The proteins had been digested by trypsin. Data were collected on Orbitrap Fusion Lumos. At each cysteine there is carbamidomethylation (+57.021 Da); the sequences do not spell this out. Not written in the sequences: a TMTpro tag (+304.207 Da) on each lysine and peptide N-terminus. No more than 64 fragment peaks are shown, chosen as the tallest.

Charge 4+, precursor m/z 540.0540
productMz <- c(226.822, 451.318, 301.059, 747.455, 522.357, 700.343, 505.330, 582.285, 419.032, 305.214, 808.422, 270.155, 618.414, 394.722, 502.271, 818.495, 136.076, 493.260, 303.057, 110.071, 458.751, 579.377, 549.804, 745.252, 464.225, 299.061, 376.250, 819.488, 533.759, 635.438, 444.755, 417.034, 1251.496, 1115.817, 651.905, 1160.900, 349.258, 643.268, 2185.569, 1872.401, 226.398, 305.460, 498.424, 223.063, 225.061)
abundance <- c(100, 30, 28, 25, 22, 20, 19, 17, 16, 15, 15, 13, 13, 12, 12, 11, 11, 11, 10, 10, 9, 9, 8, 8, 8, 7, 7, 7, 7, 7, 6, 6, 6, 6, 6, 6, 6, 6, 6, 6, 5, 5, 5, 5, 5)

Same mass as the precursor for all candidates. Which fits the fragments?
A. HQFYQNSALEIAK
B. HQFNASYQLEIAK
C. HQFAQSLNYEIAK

C fits best. Number of matched b and y ions: 3 for A, 3 for B and 6 for C.

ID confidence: high, 99%
Annotation: 110.071 -> immonium H | 136.076 -> immonium Y | 305.214 -> whole tag | 394.722 -> b4^2+ | 451.318 -> y1 | 458.751 -> b5^2+ | 493.260 -> b6-H2O^2+ | 502.271 -> b6^2+ | 505.330 -> y2-NH3 | 522.357 -> y2 | 549.804 -> b7-H2O^2+ | 618.414 -> y3-NH3 | 635.438 -> y3 | 747.455 -> y4-NH3